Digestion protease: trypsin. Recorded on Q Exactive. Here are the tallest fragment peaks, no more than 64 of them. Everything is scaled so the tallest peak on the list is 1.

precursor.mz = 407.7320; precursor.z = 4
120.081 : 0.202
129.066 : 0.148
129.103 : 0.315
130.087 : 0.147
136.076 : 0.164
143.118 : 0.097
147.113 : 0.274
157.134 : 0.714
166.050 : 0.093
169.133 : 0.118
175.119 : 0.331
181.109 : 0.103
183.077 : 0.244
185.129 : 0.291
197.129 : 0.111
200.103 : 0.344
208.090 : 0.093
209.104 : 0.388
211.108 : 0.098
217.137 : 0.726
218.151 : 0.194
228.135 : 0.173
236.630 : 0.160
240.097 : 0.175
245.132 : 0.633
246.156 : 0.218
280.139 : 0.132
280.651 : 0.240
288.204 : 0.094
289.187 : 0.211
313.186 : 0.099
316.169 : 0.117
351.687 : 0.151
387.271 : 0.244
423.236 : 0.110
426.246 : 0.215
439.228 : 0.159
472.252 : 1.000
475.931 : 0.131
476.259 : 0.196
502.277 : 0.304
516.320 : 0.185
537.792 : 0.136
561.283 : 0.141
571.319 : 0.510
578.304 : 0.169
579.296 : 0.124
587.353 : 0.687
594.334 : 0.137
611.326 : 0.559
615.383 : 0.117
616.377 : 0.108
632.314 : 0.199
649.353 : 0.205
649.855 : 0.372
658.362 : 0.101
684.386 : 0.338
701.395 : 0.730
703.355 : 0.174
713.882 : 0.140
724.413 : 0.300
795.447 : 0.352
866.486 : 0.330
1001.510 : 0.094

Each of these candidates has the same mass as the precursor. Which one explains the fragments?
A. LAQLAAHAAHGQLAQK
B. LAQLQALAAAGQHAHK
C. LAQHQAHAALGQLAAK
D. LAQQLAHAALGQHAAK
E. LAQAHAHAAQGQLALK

D
Matches among the b and y ions: 5 for A, 6 for B, 9 for C, 14 for D and 5 for E.

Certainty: 99%
Fragment matches: y1-H2O at 129.103 | y1-NH3 at 130.087 | y1 at 147.113 | a2 at 157.134 | b2 at 185.129 | y2 at 218.151 | internal AHA at 280.139 | y3 at 289.187 | b3 at 313.186 | b4-H2O at 423.236 | y4 at 426.246 | y10^2+ at 502.277 | y11^2+ at 537.792 | y12^2+ at 594.334 | y6 at 611.326 | y13-NH3^2+ at 649.855 | y13^2+ at 658.362 | y14-NH3^2+ at 713.882 | y7 at 724.413 | y8 at 795.447 | y9 at 866.486